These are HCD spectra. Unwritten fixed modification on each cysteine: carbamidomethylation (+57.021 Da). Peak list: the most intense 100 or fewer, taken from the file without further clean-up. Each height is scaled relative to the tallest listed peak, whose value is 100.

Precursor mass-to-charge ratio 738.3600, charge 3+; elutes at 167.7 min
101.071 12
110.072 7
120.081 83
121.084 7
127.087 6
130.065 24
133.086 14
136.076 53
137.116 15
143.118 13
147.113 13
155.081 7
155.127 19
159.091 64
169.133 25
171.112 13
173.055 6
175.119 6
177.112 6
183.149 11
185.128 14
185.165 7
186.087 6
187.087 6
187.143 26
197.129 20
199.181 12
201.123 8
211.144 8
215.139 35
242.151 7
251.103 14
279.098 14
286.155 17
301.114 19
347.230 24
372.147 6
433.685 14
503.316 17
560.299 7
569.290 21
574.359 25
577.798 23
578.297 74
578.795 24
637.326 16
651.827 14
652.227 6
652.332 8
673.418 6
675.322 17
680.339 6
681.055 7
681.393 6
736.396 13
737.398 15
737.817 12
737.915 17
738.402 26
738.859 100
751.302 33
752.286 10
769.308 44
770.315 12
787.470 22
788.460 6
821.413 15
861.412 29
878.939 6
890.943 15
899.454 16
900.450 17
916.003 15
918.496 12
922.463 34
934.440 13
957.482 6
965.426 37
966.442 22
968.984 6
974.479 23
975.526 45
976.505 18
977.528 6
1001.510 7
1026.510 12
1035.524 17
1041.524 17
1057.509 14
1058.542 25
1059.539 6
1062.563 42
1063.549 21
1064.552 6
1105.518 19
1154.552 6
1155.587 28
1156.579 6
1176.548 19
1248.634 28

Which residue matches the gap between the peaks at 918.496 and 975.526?
The difference is 57.030, which corresponds to glycine (G), residue mass 57.021.

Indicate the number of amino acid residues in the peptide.
Length: 22 residues.

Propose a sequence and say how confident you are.
GEHGDSSVPVWSGMNVAGVSLK
Assignment confidence: high

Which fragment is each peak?
110.072 imm. H, 147.113 y1, 159.091 imm. W, 215.139 y4-NH3++, 347.230 y3, 433.685 b9++, 503.316 y5, 574.359 y6, 652.227 b7-H2O, 673.418 y7, 751.302 b8-H2O, 769.308 b8, 770.315 b8 13C, 787.470 y8, 918.496 y9, 965.426 b10, 975.526 y10, 1062.563 y11, 1248.634 y12

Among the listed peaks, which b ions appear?
b8, b9 and b10.

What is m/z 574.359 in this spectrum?
It is y6 at m/z 574.359: the last 6 residues (AGVSLK), charge 1+.